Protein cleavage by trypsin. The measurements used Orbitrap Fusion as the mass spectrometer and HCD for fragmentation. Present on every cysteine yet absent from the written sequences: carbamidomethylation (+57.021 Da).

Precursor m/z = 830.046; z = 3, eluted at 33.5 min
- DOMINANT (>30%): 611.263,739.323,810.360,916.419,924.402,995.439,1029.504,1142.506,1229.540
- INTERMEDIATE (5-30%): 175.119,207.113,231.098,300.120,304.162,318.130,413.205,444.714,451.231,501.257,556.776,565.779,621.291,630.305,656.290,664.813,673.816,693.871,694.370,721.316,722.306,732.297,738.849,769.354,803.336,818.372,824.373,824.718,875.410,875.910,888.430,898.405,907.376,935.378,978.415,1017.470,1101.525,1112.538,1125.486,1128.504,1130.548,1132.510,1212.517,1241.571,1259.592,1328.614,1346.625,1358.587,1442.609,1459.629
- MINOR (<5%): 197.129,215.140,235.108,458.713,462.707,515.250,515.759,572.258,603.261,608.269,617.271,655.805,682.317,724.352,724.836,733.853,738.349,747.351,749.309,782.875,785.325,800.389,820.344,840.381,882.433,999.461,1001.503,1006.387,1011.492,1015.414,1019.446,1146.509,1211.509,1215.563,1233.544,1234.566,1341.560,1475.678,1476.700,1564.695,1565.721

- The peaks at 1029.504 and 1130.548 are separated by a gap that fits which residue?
  Peak-to-peak difference 101.044; matches threonine (T), residue mass 101.048.

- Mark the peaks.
  175.119	y1
197.129	IT-H2O internal
207.113	a2
215.140	IT internal
231.098	TE internal
235.108	b2
300.120	TES-H2O internal
304.162	y2
318.130	TES internal
451.231	y3
458.713	b9++
462.707	y7++
515.250	b10++
556.776	b11-H2O++
565.779	b11++
603.261	b6
611.263	y4
621.291	b12-H2O++
630.305	b12++
664.813	b13-H2O++
673.816	b13++
721.316	y5-H2O
732.297	b7
738.349	b14-H2O++
738.849	b14-H2O++ isotope
739.323	y5
747.351	b14++
782.875	b15++
785.325	b8-H2O
803.336	b8
810.360	y6
824.373	precursor-NH3+++
875.410	b17++
875.910	b17++ isotope
898.405	b9-H2O
907.376	y7-NH3
916.419	b9
924.402	y7
978.415	y8-NH3
995.439	y8
1001.503	a10
1011.492	b10-H2O
1019.446	b19++
1029.504	b10
1112.538	b11-H2O
1125.486	y9-NH3
1130.548	b11
1142.506	y9
1212.517	y10-NH3
1229.540	y10
1241.571	b12-H2O
1259.592	b12
1328.614	b13-H2O
1341.560	y11-NH3
1346.625	b13
1358.587	y11
1442.609	y12-NH3
1459.629	y12
1475.678	b14-H2O

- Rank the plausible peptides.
  FSSGHSEAIITESFANAQCFER [99%]

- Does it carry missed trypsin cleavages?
  None present.